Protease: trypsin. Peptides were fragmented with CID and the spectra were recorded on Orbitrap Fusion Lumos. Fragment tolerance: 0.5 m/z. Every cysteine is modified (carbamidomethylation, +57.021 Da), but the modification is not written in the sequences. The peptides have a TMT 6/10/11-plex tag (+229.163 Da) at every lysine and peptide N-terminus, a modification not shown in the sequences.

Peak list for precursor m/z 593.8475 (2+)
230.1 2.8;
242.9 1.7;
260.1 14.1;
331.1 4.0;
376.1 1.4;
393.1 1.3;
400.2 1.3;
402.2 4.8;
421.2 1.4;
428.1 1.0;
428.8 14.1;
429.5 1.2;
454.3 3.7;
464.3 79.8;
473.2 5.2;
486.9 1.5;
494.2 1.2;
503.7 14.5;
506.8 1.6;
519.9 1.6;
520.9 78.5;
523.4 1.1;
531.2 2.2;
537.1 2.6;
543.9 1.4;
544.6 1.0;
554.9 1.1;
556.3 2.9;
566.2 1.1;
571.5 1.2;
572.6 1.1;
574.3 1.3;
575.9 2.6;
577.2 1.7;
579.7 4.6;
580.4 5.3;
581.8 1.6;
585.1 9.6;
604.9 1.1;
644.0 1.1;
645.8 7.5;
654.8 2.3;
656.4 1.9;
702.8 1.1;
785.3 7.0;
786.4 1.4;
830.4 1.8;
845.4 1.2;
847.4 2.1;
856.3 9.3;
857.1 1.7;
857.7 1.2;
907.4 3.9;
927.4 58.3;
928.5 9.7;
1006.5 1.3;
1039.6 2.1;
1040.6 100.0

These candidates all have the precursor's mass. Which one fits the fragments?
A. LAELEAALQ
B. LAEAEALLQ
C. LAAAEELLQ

LAELEAALQ, candidate A.

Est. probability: 99%
Peaks accounted for:
1040.6  b_8
927.4  b_7
260.1  y_2
928.5  b_7 iso1
585.1  parent-H2O++
856.3  b_6
785.3  b_5
402.2  y_4
331.1  y_3
531.2  y_5
786.4  b_5 iso1